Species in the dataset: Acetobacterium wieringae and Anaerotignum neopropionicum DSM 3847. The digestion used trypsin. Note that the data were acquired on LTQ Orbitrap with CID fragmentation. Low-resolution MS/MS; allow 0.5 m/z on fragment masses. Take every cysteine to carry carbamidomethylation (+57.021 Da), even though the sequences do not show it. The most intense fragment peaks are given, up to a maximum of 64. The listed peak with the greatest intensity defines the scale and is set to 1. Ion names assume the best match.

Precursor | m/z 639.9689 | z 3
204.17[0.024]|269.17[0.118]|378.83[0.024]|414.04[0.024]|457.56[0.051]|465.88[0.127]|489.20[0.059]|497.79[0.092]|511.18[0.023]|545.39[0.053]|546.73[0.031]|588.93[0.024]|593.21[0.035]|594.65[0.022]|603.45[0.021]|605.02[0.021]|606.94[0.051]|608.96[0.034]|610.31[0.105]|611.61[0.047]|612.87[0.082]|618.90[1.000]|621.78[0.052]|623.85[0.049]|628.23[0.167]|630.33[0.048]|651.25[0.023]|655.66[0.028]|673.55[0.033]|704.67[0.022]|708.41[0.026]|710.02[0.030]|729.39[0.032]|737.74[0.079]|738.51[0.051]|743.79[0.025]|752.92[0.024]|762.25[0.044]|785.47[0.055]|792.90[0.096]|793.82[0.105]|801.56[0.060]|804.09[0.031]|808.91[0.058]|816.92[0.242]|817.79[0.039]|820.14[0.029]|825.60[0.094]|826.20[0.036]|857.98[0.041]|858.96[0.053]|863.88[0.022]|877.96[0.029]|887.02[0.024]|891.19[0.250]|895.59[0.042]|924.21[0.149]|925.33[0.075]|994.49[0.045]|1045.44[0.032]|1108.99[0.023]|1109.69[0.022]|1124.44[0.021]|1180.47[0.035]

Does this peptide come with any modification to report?
Yes, it bears oxidation on M11.

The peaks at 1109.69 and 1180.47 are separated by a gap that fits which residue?
They sit 70.78 apart, and that matches alanine (A) (residue mass 71.04).

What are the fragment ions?
204.17,y2
269.17,b2
511.18,b4
545.39,y5
610.31,b5
673.55,y6
801.56,b14(2+)
825.60,y15(2+)
857.98,b15(2+)
891.19,y16(2+)
924.21,b8
925.33,b8 iso1
1109.69,y10
1180.47,y11

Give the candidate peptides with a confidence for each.
HMQNVQADSSM(+15.99)KNNLGK (0.99)

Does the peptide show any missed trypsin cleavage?
1, C-terminal to K12.

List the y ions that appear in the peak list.
y2, y5, y6, y10, y11, y15 and y16.

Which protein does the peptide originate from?
Flotillin-like protein FloA (floA, A0A136WB71, Anaerotignum neopropionicum), residues 302 to 318.